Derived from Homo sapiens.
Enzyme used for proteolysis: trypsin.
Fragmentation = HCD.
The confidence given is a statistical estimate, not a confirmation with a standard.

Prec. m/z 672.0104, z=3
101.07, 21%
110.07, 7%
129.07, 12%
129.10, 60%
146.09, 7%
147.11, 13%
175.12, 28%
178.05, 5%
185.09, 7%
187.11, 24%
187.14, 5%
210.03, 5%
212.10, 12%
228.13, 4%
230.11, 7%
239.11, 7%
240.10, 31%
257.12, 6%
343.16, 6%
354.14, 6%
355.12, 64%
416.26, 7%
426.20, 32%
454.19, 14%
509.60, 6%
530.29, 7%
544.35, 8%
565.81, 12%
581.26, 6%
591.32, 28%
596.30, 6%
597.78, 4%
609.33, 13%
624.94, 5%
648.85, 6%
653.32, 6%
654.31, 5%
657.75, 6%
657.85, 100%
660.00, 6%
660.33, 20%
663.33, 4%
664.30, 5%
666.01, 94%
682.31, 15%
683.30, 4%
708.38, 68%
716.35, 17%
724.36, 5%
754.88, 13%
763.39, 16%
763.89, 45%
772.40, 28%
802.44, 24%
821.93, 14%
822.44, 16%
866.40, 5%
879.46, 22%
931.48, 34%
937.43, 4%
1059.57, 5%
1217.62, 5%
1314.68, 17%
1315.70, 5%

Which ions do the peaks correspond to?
[(175.12, "y1 +R"), (416.26, "y3 +IQ"), (544.35, "y4 +K"), (802.44, "y6 +EE"), (931.48, "y7 +E"), (1059.57, "y8 +K"), (530.29, "y8^2"), (565.81, "y9^2 +A"), (1217.62, "y10 +S"), (609.33, "y10^2"), (1314.68, "y11 +P"), (657.85, "y11^2"), (708.38, "y12^2 +T"), (772.40, "y13^2 +Q"), (821.93, "y14^2 +V"), (879.46, "y15^2 +D"), (257.12, "b2 +QQ"), (648.85, "y11-H2O^2"), (763.39, "y13-H2O^2"), (763.89, "y13-NH3^2"), (239.11, "b2-H2O"), (240.10, "b2-NH3"), (354.14, "b3-H2O"), (355.12, "b3-NH3"), (454.19, "b4-NH3"), (581.26, "b5-H2O"), (682.31, "b6-H2O"), (683.30, "b6-NH3"), (866.40, "b8-H2O"), (937.43, "b9-H2O"), (597.78, "b11-H2O^2"), (101.07, "a1"), (666.01, "p-H2O^3"), (185.09, "int PS"), (212.10, "int QT-H2O"), (228.13, "int VQ"), (230.11, "int QT"), (343.16, "int QDV"), (822.44, "y14^2 iso1")]

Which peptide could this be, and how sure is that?
QQDVQTPSAKEEEKIQR [0.99]

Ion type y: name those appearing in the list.
y1, y3, y4, y6, y7, y8, y9, y10, y11, y12, y13, y14 and y15.

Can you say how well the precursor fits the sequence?
By calculation the m/z is 672.0115, which means an error of -1.6 ppm.

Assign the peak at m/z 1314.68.
m/z 1314.68 is labelled y11, which refers to the last 11 residues (PSAKEEEKIQR), charge 1+.

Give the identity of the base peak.
The peak at m/z 657.85 is assigned to y11^2, which represents the last 11 residues (PSAKEEEKIQR), charge 2+.